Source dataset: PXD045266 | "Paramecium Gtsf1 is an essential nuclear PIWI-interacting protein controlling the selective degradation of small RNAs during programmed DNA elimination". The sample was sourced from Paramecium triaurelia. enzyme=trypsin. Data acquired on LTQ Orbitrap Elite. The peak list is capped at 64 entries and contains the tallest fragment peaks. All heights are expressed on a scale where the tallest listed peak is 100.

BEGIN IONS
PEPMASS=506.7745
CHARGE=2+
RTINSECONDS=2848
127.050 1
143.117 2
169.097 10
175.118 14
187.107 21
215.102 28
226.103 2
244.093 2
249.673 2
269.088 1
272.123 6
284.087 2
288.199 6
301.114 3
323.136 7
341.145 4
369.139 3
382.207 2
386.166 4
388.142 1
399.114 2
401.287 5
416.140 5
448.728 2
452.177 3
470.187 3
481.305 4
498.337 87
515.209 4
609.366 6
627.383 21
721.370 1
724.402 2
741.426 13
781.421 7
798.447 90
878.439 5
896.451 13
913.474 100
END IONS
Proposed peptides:
- VDGNQ[+0.9840]PLIR (0.99)
Chemical formula: C43H73N13O15
Monoisotopic mass: 1011.5349 Da
Precursor mass error: -0.5 ppm
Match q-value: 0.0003
Neutral mass: 1011.534 Da
Residues the ladder does not order: none
Explained peaks:
- y1, 175.118
- y2, 288.199
- y3, 401.287
- y4, 498.337
- y4^2+, 249.673
- y5, 627.383
- y6, 741.426
- y7, 798.447
- y8, 913.474
- b2, 215.102
- b3, 272.123
- b4, 386.166
- b5, 515.209
- y6-17, 724.402
- y7-17, 781.421
- y8-17, 896.451
- y8-17^2+, 448.728
- b4-17, 369.139
- a2, 187.107
- NQ[+0.9840] internal, 244.093
- GNQ[+0.9840] internal, 301.114
- NQ[+0.9840]P internal, 341.145
- DGNQ[+0.9840] internal, 416.140